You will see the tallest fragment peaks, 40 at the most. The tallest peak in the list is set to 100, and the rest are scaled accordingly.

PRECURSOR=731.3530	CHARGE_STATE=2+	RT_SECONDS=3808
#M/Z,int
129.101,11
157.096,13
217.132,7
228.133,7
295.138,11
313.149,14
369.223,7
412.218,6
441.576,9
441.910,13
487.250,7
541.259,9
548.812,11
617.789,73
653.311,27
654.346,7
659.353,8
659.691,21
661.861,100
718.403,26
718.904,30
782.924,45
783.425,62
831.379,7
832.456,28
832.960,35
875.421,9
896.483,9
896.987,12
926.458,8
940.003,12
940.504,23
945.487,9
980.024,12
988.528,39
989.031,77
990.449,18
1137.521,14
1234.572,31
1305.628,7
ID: GVAPFDSFIDEHK [very likely]
Calculated mass: 1460.6936 Da; Precursor error: -1.5 ppm; Explained intensity: 24%; Backbone bonds with an ion: 5 of 12; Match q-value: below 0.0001; Order taken from the database: G1-V2, S7-K13
Matched peaks: 875.421: y(7)+, 990.449: y(8)+ +D, 1137.521: y(9)+ +F, 1234.572: y(10)+ +P, 617.789: y(10)++, 1305.628: y(11)+ +A, 653.311: y(11)++, 157.096: b(2)+ +GV, 228.133: b(3)+ +A, 129.101: a(2)+

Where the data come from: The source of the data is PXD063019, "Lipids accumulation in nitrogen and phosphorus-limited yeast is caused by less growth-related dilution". Species listed for the study: Yarrowia lipolytica and Rhodotorula toruloides. Sample conditions: strain: IFO0880; material: cells; method: label-free data-dependent acquisition, Orbitrap Fusion Lumos. Protein cleavage by trypsin. Which fragmentation method? HCD.